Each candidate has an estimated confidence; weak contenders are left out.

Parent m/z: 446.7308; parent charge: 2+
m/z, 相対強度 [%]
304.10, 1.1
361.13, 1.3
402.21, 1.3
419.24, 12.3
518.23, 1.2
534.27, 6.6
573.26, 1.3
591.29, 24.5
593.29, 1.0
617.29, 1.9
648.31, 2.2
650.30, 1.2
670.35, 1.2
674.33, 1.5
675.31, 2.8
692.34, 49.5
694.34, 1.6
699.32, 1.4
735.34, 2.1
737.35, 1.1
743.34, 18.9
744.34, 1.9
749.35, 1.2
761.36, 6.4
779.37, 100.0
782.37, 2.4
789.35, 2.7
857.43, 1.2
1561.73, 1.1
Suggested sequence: ISTGDMLR (0.99)
Mods: none | Formula: C36H65N11O13S | Precursor mass error: -1.5 ppm | Bond coverage: 5 of 7 | Termini: one end was not made by the enzyme
Peak identities:
304.10: internal GDM
361.13: internal STGD
402.21: y3-NH3+
419.24: y3+
534.27: y4+
591.29: y5+
674.33: y6-H2O+
675.31: y6-NH3+
692.34: y6+
761.36: y7-H2O+
779.37: y7+

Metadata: The digesting enzyme was trypsin. Source instrument: timsTOF Pro.